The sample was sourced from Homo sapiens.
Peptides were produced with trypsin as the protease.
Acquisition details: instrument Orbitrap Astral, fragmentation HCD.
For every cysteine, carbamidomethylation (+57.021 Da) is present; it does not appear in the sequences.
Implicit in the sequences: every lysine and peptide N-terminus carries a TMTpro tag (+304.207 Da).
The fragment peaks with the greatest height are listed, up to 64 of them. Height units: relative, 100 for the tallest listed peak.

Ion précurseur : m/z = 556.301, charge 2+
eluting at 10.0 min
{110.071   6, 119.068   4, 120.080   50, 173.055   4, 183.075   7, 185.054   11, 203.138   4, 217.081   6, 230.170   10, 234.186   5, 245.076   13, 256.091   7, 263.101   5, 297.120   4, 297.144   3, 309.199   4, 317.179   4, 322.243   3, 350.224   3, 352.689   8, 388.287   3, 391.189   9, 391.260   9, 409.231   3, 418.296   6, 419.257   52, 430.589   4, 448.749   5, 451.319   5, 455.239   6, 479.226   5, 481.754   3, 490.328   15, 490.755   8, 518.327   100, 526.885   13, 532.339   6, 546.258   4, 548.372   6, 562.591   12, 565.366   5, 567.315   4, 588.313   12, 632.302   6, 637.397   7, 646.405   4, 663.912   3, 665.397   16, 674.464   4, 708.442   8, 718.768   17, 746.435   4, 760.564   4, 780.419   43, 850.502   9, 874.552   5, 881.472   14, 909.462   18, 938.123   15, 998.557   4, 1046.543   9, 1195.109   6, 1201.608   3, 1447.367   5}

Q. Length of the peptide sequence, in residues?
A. Length: 7 residues.

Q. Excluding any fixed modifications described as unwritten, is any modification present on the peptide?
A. No, none to report.

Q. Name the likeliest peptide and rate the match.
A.
1) NVFDEAI (prob. 90%)

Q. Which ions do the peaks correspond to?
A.
120.08,imm. F
203.14,y(2)
217.08,internal DE-CO
245.08,internal DE
263.10,internal FD
391.26,a(1)
419.26,b(1)
490.33,a(2)
518.33,b(2)
637.40,a(3)
665.40,b(3)
780.42,b(4)
881.47,a(5)
909.46,b(5)